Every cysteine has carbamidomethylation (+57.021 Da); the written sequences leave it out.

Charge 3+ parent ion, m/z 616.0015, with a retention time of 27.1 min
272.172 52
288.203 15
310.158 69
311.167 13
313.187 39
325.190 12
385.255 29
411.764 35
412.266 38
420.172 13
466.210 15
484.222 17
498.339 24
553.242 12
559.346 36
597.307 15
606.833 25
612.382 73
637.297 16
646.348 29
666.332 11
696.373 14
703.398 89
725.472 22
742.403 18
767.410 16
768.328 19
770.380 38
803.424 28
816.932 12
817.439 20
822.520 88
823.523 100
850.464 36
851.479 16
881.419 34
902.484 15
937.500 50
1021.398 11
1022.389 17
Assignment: NVVIEK[+226.0776]SFGSPTITK, probability 85%; alternatively other, probability 15%
Modifications: biotinylation on K6 | Calculated monoisotopic mass: 1844.9706 Da | Precursor error: +6.5 ppm | Cleavages seen: 7 of 14 | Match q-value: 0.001
Fragment ions:
- b3, 313.187
- y5, 559.346
- internal-IEK[+226.0776], 597.307
- y10++, 646.348
- internal-VIEK[+226.0776], 696.373
- y7, 703.398
- y12++, 767.410
- y13++, 816.932
- y13++ isotope, 817.439
- y8, 850.464
- y9, 937.500

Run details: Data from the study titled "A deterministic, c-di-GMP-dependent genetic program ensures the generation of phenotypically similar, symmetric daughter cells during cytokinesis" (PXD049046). The sample is from Myxococcus xanthus. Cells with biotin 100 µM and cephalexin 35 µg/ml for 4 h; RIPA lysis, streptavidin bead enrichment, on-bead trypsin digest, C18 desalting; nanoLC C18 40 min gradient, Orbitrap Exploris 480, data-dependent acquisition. Experimental condition: material: cells; treatment: biotin 100 µM and cephalexin 35 µg/ml; time: 4 h; medium: 1% CTT liquid medium; extract: streptavidin enrichment of biotinylated proteins, on-bead tryptic digest. The protein sample was treated with trypsin for digestion. Acquisition: HCD on Orbitrap Exploris 480.